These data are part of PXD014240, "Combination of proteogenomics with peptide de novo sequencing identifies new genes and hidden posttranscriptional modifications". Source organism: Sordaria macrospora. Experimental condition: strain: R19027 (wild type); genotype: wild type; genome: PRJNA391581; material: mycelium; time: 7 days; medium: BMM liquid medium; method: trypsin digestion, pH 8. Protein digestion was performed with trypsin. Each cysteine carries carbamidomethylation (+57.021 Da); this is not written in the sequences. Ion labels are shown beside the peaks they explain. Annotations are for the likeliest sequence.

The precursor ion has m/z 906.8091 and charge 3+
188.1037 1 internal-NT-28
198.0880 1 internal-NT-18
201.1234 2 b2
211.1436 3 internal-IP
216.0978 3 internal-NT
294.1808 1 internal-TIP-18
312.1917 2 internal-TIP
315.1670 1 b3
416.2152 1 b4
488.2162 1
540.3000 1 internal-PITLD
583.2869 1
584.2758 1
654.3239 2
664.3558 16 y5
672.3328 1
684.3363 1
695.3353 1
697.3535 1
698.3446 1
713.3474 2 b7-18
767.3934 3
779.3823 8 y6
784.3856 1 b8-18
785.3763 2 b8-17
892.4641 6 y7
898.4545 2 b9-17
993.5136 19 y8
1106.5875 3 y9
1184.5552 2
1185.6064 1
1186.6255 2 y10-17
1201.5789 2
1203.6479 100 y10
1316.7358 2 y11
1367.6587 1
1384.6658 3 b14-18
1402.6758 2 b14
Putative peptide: SLNTN(deam)SIALNTGNTIPITLDGFVWR
Confidence: moderate
Other contenders: nothing close